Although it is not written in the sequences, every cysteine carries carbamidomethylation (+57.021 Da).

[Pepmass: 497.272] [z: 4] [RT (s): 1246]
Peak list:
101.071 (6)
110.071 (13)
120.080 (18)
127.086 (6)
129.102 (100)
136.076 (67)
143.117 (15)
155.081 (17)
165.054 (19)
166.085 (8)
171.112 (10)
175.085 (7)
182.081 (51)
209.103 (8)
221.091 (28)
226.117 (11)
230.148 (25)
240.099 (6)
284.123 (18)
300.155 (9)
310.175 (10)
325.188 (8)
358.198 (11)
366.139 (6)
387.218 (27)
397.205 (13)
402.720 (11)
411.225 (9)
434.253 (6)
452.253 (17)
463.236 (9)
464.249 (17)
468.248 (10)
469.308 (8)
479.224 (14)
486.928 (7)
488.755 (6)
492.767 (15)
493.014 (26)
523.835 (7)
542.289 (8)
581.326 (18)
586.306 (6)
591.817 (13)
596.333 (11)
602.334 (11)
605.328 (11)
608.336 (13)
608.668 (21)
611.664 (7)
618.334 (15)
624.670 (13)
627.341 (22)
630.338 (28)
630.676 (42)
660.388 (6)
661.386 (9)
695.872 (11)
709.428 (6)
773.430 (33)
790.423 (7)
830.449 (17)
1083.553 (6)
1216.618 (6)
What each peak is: y1 +Y 182.081, y2 +K 310.175, y3 +T 411.225, y5 +AV 581.326, y6 +K 709.428, y8^2 +GT 434.253, y10 +SE 1083.553, y10^2 542.289, y11^2 +V 591.817, y12^2 +A 627.341, y13^2 +H 695.872, y13^3 464.249, y18^3 630.338, b2 +PG 155.081, b3 +E 284.123, b4 +L 397.205, b5 +A 468.248, b6 +K 596.333, b8^2 +HA 402.720, b9^2 +V 452.253, b18^3 602.334, y12-H2O^2 618.334, b7-H2O^2 358.198, b17-NH3^2 830.449, a2 127.086, prec-H2O^4 492.767, prec-NH3^4 493.014, int(AV-CO) 143.117, int(AV) 171.112, int(HA) 209.103, int(TK) 230.148, int(GEL) 300.155, immonium H 110.071, immonium Y 136.076, y18^3 13C 630.676
Possible sequences:
  PGELAKHAVSEGTKAVTKY (confidence 0.99)
Theoretical neutral mass: 1985.0582 Da | Matched intensity: 58% | Bond coverage: 15 of 18 | Precursor neutral mass: 1985.059 Da

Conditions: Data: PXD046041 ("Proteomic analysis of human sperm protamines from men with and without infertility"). Biological source: Homo sapiens. Recorded for this sample: material: sperm; extract: acid-extracted protamines, gel bands of protamine 1 and 2. Proteins were subjected to digestion with chymotrypsin. Mass spectrometer used: Orbitrap Fusion Lumos.